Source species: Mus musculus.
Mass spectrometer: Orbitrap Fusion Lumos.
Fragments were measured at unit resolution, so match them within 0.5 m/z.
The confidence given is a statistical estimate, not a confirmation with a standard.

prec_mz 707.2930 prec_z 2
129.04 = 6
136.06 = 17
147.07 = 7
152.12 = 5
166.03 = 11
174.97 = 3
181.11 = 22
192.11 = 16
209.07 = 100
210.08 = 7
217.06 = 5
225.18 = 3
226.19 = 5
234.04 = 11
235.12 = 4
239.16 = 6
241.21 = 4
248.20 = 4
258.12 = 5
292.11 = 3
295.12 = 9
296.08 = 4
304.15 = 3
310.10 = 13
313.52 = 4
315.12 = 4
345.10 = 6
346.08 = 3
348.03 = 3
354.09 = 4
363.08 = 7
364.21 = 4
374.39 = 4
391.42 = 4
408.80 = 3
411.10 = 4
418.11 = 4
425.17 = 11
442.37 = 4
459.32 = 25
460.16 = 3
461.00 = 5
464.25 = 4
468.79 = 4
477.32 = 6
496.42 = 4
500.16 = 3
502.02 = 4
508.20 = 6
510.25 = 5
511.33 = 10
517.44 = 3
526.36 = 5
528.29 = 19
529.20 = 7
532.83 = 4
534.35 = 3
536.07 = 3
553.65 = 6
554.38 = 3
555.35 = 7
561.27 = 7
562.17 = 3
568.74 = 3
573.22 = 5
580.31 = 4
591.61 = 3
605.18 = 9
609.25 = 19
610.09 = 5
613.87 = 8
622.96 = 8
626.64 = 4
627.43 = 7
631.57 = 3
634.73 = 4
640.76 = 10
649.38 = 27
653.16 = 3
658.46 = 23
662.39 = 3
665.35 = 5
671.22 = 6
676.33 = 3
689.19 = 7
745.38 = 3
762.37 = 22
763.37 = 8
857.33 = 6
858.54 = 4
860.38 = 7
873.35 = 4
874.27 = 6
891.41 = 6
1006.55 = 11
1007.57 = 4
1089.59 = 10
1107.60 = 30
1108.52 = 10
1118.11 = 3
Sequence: AHTDEPHS[Phospho]PQSK, probability 99%
PTMs: phosphorylation on S8
Explained intensity: 48%
Cleavages seen: 7 of 11
Protein: Zinc phosphodiesterase ELAC protein 2 (Elac2, Q80Y81)
Position in protein: 808-819
Protein's organism: Mus musculus
Stretches of unproven order: A1-H2, P6-S8, P9-Q10
Fragment annotation: y1-H2O = 129.04 | y1 = 147.07 | a2 = 181.11 | b2 = 209.07 | y2-NH3 = 217.06 | y2 = 234.04 | b3-H2O = 292.11 | b3 = 310.10 | b4 = 425.17 | y4 = 459.32 | y4 isotope = 460.16 | y5-H3PO4 = 528.29 | y5-H3PO4 isotope = 529.20 | y5-NH3 = 609.25 | y5-NH3 isotope = 610.09 | precursor-H3PO4²⁺ = 658.46 | y6-H3PO4 = 665.35 | y6-H2O = 745.38 | y7-H3PO4 = 762.37 | b8-H3PO4 = 857.33 | y7 = 860.38 | y8-H3PO4 = 891.41 | y9-H3PO4 = 1006.55 | y9-H3PO4 isotope = 1007.57 | y10-H3PO4 = 1107.60 | y10-H3PO4 isotope = 1108.52